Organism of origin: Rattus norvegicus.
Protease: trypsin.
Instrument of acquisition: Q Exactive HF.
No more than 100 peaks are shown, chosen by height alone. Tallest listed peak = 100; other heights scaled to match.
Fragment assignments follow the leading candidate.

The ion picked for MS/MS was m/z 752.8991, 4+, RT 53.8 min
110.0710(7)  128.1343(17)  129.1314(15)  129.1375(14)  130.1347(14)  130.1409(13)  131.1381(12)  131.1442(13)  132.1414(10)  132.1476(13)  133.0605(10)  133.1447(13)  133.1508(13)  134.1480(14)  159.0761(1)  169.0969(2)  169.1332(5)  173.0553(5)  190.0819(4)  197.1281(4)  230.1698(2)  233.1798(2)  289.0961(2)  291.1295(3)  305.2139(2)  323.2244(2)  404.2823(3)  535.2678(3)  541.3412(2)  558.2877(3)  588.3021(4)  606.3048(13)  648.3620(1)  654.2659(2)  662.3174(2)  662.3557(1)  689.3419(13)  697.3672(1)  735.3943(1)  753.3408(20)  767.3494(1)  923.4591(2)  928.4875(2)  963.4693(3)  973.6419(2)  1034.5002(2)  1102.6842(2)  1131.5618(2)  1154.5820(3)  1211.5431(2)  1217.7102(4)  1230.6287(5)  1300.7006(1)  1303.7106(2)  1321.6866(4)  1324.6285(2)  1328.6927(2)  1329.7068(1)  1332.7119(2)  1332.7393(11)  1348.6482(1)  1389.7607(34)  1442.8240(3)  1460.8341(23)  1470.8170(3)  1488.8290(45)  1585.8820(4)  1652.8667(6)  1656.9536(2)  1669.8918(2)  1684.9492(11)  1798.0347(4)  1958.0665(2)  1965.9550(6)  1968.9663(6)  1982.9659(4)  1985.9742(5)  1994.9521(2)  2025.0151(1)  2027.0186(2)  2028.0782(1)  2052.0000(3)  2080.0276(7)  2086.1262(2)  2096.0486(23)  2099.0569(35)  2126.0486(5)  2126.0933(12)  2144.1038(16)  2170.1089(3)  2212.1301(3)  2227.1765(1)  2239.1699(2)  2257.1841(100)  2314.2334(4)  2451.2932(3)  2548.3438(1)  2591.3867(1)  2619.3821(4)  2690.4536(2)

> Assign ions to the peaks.
1488.8290	b8
1389.7607	b7
1460.8341	a8
128.1343	reporter
129.1314	reporter
134.1480	reporter
129.1375	reporter
130.1347	reporter
132.1476	reporter
130.1409	reporter
133.1447	reporter
131.1442	reporter
133.1508	reporter
131.1381	reporter
1684.9492	b10
1332.7393	b6
132.1414	reporter
110.0710	H immonium
173.0553	y2-NH3
1798.0347	b11
1217.7102	b5
1585.8820	b9
190.0819	y2
2619.3821	b18
2314.2334	b15
2451.2932	b16
1470.8170	b8-H2O
558.2877	y6
291.1295	y3
404.2823	b1
1211.5431	y11
1656.9536	a10
973.6419	b3
2086.1262	b13
1958.0665	b12
305.2139	cleaved tag
1102.6842	b4
541.3412	b2
923.4591	y9
1324.6285	y12
2591.3867	a18
2548.3438	b17
697.3672	int. PVIC(cam)QV

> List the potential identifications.
(tmtpro)-VHK(tmtpro)EDDGVPVIC(cam)QVEHPAVTGN
Assignment confidence: 99%
Competing matches: none found